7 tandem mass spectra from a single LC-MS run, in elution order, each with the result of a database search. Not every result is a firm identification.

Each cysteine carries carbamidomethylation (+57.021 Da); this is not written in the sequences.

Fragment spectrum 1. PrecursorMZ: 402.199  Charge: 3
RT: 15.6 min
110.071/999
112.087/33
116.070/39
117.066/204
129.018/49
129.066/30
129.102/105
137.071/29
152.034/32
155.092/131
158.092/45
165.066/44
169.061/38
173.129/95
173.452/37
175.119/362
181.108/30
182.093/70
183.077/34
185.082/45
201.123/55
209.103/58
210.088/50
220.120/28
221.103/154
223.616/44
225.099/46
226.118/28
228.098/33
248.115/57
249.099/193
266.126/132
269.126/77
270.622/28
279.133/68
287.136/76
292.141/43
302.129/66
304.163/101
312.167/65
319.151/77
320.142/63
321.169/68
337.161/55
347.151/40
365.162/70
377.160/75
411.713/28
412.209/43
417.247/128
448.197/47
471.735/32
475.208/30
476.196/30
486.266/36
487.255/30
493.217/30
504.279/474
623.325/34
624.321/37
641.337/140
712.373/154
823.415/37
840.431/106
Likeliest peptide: (+42.01)-GQHQAHSLER - 85%; alternatively none of these - 15%
Identified fragments: 110.071 -> imm. H, 504.279 -> y4, 175.119 -> y1, 712.373 -> y6, 641.337 -> y5, 266.126 -> int. QH, 417.247 -> y3, 840.431 -> y7, 304.163 -> y2, 173.129 -> int. SL-CO, 287.136 -> y2-NH3, 365.162 -> b3, 321.169 -> y5^2, 312.167 -> y5-H2O^2, 209.103 -> int. AH, 201.123 -> int. SL, 337.161 -> a3, 210.088 -> b2-H2O, 225.099 -> int. HS, 158.092 -> y1-NH3, 412.209 -> y7-NH3^2, 347.151 -> b3-H2O, 823.415 -> y7-NH3, 486.266 -> y4-H2O, 623.325 -> y5-H2O, 228.098 -> b2, 112.087 -> imm. R-NH3, 475.208 -> b4-H2O, 181.108 -> int. AH-CO, 487.255 -> y4-NH3, 493.217 -> b4, 411.713 -> y7-H2O^2

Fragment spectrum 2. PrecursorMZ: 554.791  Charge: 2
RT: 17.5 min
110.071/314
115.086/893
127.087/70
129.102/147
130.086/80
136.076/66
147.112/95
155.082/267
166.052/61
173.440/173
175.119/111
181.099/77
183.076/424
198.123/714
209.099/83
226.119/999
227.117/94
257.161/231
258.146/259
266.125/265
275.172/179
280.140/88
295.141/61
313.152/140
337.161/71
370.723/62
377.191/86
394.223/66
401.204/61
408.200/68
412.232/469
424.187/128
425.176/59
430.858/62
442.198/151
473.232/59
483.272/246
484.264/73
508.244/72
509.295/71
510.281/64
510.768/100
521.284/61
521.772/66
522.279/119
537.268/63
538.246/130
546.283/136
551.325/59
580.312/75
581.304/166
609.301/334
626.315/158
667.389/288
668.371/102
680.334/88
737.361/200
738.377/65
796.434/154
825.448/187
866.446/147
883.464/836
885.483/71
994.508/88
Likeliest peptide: (+26.02)-AQSELAAHQK - 90%
Identified fragments: 226.119 -> b2, 883.464 -> y8, 198.123 -> a2, 412.232 -> y3, 110.071 -> imm. H, 667.389 -> y6, 266.125 -> int. HQ, 258.146 -> y2-NH3, 483.272 -> y4, 257.161 -> y2-H2O, 275.172 -> y2, 626.315 -> b6, 796.434 -> y7, 442.198 -> b4, 129.102 -> y1-H2O, 866.446 -> y8-NH3, 313.152 -> b3, 546.283 -> precursor-NH3^2, 538.246 -> b5-NH3, 424.187 -> b4-H2O, 147.112 -> y1, 994.508 -> y9-NH3, 280.140 -> int. AAH, 680.334 -> b7-NH3, 130.086 -> y1-NH3, 337.161 -> int. AHQ, 408.200 -> int. AAHQ, 394.223 -> y3-H2O, 537.268 -> b5-H2O, 401.204 -> int. SELA, 295.141 -> b3-H2O

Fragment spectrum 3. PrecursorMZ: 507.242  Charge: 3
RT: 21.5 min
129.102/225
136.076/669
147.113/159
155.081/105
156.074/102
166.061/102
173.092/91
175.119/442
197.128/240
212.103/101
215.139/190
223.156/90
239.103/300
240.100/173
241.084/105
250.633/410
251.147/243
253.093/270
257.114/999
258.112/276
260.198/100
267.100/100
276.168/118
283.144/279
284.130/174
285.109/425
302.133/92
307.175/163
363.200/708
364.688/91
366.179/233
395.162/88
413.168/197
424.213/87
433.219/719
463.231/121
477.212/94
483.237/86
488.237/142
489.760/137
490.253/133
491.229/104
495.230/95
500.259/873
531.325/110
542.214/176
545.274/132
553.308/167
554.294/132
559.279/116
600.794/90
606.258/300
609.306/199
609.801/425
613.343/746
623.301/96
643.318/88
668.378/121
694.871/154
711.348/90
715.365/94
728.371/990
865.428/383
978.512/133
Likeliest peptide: (+26.02)-EEQELHDIHSTR - 90%
Identified fragments: 257.114 -> a2, 728.371 -> y6, 500.259 -> y4, 613.343 -> y5, 433.219 -> y7^2, 363.200 -> y3, 175.119 -> y1, 285.109 -> b2, 609.801 -> y10-NH3^2, 250.633 -> y4^2, 865.428 -> y7, 253.093 -> int. HD, 366.179 -> int. LHD, 609.306 -> y10-H2O^2, 413.168 -> b3, 542.214 -> b4, 307.175 -> y5^2, 489.760 -> y8^2, 978.512 -> y8, 545.274 -> y9-H2O^2, 276.168 -> y2, 267.100 -> b2-H2O, 364.688 -> y6^2, 711.348 -> y6-NH3, 395.162 -> b3-H2O, 424.213 -> y7-H2O^2, 483.237 -> y4-NH3

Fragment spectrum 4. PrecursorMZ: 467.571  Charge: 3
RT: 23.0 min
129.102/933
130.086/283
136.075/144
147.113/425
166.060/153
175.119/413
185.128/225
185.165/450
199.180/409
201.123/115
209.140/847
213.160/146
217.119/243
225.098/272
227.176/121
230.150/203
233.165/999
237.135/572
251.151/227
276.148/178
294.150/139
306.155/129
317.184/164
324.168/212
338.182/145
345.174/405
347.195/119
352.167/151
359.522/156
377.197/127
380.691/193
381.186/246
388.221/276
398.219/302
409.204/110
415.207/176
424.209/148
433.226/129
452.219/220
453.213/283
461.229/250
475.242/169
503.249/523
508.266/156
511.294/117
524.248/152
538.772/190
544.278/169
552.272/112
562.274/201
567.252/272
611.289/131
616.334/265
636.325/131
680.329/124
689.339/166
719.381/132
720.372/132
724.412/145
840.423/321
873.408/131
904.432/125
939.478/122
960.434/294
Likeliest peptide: FIHVSHLN(+0.98)ASM(+15.99)K - 99%
Identified fragments: 233.165 -> a2, 129.102 -> y1-H2O, 503.249 -> y5-CH4SO, 147.113 -> y1, 840.423 -> y8-CH4SO, 398.219 -> b3, 453.213 -> int. SHLN(+0.98), 130.086 -> y1-NH3, 388.221 -> y4-CH4SO, 567.252 -> y5, 616.334 -> y6-CH4SO, 461.229 -> int. HVSH, 381.186 -> y3, 452.219 -> y4, 324.168 -> int. HVS, 230.150 -> y2-CH4SO, 562.274 -> y10-NH3^2, 475.242 -> b8^2, 317.184 -> y3-CH4SO, 338.182 -> int. SHL, 294.150 -> y2, 306.155 -> int. HVS-H2O, 377.197 -> y7-CH4SO^2, 904.432 -> y8, 680.329 -> y6, 409.204 -> y7^2

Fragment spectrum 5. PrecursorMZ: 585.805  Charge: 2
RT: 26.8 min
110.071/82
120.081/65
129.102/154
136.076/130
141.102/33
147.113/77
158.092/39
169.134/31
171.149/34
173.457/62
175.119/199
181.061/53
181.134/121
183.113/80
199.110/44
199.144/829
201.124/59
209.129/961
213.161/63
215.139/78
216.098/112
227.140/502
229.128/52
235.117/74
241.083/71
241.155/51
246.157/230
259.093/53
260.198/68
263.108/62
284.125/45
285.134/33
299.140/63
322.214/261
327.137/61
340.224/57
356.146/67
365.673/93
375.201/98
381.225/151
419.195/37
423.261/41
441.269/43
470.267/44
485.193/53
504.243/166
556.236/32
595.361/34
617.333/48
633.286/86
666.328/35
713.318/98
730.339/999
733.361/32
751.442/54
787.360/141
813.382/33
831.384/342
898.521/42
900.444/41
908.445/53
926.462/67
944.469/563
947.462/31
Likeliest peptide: (+26.02)-VTLTPEEEAR - 80%; alternatively none of these - 20%
Identified fragments: 730.339 -> y6, 209.129 -> b2-H2O, 199.144 -> a2, 944.469 -> y8, 227.140 -> b2, 831.384 -> y7, 322.214 -> b3-H2O, 246.157 -> y2, 175.119 -> y1, 504.243 -> y4, 375.201 -> y3, 713.318 -> y6-NH3, 365.673 -> y6^2, 633.286 -> y5, 215.139 -> int. TL, 241.083 -> int. EE-H2O, 926.462 -> y8-H2O, 356.146 -> int. PEE, 340.224 -> b3, 259.093 -> int. EE, 229.128 -> y2-NH3, 199.110 -> int. TP, 441.269 -> b4, 423.261 -> b4-H2O, 158.092 -> y1-NH3, 813.382 -> y7-H2O

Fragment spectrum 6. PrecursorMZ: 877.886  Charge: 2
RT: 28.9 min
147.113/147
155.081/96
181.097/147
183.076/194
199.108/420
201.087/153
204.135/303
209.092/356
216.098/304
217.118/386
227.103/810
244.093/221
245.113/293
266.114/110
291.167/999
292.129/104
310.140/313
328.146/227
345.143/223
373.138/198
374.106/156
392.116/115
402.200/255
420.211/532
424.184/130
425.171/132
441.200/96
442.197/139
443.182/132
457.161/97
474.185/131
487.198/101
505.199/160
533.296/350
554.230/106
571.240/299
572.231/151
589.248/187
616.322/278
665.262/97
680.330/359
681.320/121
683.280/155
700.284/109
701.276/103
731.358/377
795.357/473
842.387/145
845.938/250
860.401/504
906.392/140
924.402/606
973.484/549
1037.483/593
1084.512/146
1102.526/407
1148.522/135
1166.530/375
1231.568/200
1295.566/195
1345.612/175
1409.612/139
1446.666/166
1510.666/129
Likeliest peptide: (+42.01)-TTTNEELEDM(+15.99)LESGK - 60%; alternatively none of these - 40%
Identified fragments: 291.167 -> y3, 227.103 -> b2-H2O, 924.402 -> y8, 1037.483 -> y9, 973.484 -> y9-CH4SO, 420.211 -> y4, 860.401 -> y8-CH4SO, 795.357 -> y7, 1102.526 -> y10-CH4SO, 217.118 -> a2, 731.358 -> y7-CH4SO, 1166.530 -> y10, 680.330 -> y6, 533.296 -> y5, 216.098 -> int. TN, 204.135 -> y2, 571.240 -> b5-H2O, 245.113 -> b2, 402.200 -> y4-H2O, 345.143 -> int. TNE, 244.093 -> int. NE, 1231.568 -> y11-CH4SO, 373.138 -> int. NEE, 1295.566 -> y11, 589.248 -> b5, 1345.612 -> y12-CH4SO, 1446.666 -> y13-CH4SO, 505.199 -> int. LEDM(+15.99), 147.113 -> y1, 906.392 -> y8-H2O, 1409.612 -> y12, 442.197 -> b4-H2O, 1148.522 -> y10-H2O, 443.182 -> b4-NH3, 474.185 -> int. TNEE, 1510.666 -> y13, 392.116 -> int. EDM(+15.99), 700.284 -> b6-H2O

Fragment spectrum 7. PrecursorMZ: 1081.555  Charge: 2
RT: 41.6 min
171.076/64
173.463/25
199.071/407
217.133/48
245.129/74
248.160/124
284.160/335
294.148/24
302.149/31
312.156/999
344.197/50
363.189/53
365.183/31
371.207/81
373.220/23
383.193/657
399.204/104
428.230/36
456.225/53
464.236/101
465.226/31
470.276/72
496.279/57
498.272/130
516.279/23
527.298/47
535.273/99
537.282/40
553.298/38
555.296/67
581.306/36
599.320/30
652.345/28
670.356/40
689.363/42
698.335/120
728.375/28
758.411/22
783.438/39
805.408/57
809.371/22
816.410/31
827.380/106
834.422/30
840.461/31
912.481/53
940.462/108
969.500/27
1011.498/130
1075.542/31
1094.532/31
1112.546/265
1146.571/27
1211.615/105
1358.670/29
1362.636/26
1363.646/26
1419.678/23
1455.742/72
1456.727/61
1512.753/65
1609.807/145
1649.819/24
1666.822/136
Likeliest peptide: (+26.02)-DGLALGPGPFVTALEYATDTK - 90%
Identified fragments: 312.156 -> b3, 383.193 -> b4, 199.071 -> b2, 284.160 -> a3, 1112.546 -> y10, 1609.807 -> y15, 1666.822 -> y16, 498.272 -> int. PGPFV, 1011.498 -> y9, 248.160 -> y2, 698.335 -> y6, 940.462 -> y8, 827.380 -> y7, 1211.615 -> y11, 399.204 -> int. PGPF, 464.236 -> y4, 535.273 -> y5, 245.129 -> int. PF, 1455.742 -> y13, 1512.753 -> y14, 171.076 -> a2, 805.408 -> y15^2, 496.279 -> b5, 363.189 -> y3, 344.197 -> int. PFV, 217.133 -> int. PF-CO, 689.363 -> b8-H2O, 553.298 -> b6, 365.183 -> b4-H2O, 1094.532 -> y10-H2O, 302.149 -> int. GPF, 599.320 -> int. PGPFVT, 1358.670 -> y12, 728.375 -> y13^2, 294.148 -> b3-H2O, 1649.819 -> y16-NH3, 516.279 -> int. PFVTA, 809.371 -> y7-H2O

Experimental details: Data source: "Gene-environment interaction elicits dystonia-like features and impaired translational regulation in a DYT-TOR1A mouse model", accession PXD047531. The sample was obtained from Mus musculus. Tissue lysed in RIPA buffer, acetone precipitated, reduced and alkylated, separated by SDS-PAGE, each lane cut into 15 slices and digested in-gel with trypsin; nanoLC-MS/MS on Orbitrap Fusion, 30 min C18 gradient, HCD, data-dependent label-free acquisition. Sample conditions: material: cerebral cortex; treatment: naive (no nerve injury); fraction: 5. Peptides were produced with trypsin as the protease. Instrument and fragmentation method: Orbitrap Fusion, HCD.